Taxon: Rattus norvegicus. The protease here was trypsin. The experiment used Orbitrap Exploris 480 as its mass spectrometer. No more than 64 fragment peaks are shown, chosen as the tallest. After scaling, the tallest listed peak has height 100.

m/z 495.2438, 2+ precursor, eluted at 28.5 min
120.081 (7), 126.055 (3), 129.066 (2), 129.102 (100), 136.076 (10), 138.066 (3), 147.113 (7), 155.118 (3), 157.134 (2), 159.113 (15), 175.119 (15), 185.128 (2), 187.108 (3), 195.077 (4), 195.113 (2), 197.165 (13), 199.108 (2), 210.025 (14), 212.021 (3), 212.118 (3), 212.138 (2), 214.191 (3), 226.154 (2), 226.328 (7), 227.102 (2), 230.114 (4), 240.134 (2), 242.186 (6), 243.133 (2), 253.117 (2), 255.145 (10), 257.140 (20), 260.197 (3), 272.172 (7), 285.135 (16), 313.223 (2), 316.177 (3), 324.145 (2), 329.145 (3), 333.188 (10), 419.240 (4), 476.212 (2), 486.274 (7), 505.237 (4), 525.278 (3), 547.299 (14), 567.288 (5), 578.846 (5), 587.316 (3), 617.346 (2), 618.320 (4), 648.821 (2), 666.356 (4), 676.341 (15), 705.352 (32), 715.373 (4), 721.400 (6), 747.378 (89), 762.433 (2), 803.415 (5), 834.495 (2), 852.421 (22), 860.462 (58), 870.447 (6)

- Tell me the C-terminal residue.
  Arginine, R.

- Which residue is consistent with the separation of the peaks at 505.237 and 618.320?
  Spacing 113.083 -> leucine or isoleucine (L/I), residue mass 113.084.

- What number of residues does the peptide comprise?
  A total of 9 residues.

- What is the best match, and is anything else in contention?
  HFSIGDASR
Probability: 0.99
Other candidates: none close

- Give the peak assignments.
  175.119 -> y1 +R, 333.188 -> y3 +AS, 505.237 -> y5 +GD, 618.320 -> y6 +I, 705.352 -> y7 +S, 852.421 -> y8 +F, 285.135 -> b2 +HF, 257.140 -> a2, 120.081 -> F immonium
Looks chimeric with: KLAEQFPR (2+, m/z 494.78): 242.186 -> b2, 272.172 -> y2, 313.223 -> b3, 419.240 -> y3, 547.299 -> y4, 676.341 -> y5, 747.378 -> y6, 860.462 -> y7